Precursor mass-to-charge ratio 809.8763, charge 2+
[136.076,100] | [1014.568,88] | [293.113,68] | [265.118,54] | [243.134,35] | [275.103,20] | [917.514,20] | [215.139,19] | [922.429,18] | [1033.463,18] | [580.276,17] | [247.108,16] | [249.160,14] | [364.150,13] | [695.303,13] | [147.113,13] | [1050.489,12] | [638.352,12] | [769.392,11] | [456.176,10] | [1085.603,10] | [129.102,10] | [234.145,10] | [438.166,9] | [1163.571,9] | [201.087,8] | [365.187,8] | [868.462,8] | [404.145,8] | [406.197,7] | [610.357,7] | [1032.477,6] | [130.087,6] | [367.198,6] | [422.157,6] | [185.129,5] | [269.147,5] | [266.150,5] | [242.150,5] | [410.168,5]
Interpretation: EYYIQNLDSQMSK
Probability correct: 99%
Next best: none in contention
Chemical formula: C70H107N17O25S | Precursor mass error: +2.2 ppm | Share of listed intensity explained: 57% | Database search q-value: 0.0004 | Stretches of unproven order: E1-Y2, N6-L7, S9-Q10
Ions assigned: 147.113 [y1 +K], 234.145 [y2 +S], 365.187 [y3 +M], 580.276 [y5 +SQ], 695.303 [y6 +D], 922.429 [y8 +NL], 1050.489 [y9 +Q], 1163.571 [y10 +I], 293.113 [b2 +EY], 456.176 [b3 +Y], 129.102 [y1-18], 130.087 [y1-17], 1032.477 [y9-18], 1033.463 [y9-17], 275.103 [b2-18], 438.166 [b3-18], 265.118 [a2], 242.150 [internal IQ], 136.076 [imm. Y]

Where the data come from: Species listed for the study: Spodoptera frugiperda and Trichoplusia ni. The sample: strain: Sf21; material: cells; extract: tryptic peptides, high pH reversed-phase prefractionated; method: MaxQuant Andromeda peak list, HCD FTMS. Proteins were cut into peptides with trypsin. Fragment peaks have been charge-reduced to 1+ wherever their charge could be determined.